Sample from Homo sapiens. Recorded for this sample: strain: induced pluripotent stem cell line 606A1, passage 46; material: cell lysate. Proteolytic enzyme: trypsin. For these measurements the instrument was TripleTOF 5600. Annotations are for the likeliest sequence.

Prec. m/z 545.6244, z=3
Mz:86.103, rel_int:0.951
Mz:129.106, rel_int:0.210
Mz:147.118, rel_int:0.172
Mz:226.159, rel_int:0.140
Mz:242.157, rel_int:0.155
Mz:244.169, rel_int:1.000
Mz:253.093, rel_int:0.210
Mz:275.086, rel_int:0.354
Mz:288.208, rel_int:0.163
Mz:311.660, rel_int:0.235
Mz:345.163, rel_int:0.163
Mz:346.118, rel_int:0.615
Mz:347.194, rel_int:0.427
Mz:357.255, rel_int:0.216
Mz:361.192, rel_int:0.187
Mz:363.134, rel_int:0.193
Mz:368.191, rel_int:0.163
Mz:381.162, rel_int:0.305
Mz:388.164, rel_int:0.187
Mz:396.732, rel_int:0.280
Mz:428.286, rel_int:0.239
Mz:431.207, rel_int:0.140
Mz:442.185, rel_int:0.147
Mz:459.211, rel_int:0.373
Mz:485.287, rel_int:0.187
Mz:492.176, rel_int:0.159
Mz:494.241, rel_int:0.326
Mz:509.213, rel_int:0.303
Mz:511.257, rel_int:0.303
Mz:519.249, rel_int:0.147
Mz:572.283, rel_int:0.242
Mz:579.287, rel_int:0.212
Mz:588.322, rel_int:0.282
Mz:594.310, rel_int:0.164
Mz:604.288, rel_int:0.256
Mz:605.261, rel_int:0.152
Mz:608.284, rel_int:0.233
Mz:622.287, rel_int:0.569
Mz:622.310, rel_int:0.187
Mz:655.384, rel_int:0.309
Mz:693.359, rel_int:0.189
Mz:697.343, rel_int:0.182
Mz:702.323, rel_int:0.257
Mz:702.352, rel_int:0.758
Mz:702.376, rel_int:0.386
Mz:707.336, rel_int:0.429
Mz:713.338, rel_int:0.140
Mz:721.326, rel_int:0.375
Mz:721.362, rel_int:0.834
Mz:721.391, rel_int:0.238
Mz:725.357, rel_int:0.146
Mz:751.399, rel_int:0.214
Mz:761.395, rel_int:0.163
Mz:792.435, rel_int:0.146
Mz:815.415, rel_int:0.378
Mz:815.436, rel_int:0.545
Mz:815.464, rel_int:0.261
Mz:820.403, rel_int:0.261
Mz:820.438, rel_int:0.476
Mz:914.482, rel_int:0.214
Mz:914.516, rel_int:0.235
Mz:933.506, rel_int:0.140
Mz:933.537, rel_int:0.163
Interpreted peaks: 244.17 [y2 +PK] | 357.26 [y3 +I] | 428.29 [y4 +A] | 588.32 [y5 +C[Carbamidomethyl]] | 702.35 [y6 +N] | 815.44 [y7 +I] | 914.52 [y8 +V] | 761.40 [y13 2+] | 494.24 [b4] | 622.29 [b5 +Q] | 721.36 [b6 +V] | 820.44 [b7 +V] | 933.51 [b8 +I] | 604.29 [b10 2+ +NC[Carbamidomethyl]] | 605.26 [b5-NH3] | 792.44 [a7] | 346.12 [int(NC[Carbamidomethyl]A)] | 388.16 [int(INC[Carbamidomethyl])] | 509.21 [int(QDHQ)]
First choice: IQDHQVVINC[Carbamidomethyl]AIPK (high)
Chemical formula: C71H119N21O21S; Monoisotopic mass: 1633.8610 Da; Precursor error: -5.9 ppm; Intensity explained: 40%; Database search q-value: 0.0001; Protein match: Protein enabled homolog (ENAH, Q8N8S7); Position in protein: 53-66; Organism: Homo sapiens; Stretches of unproven order: Q2-H4, P13-K14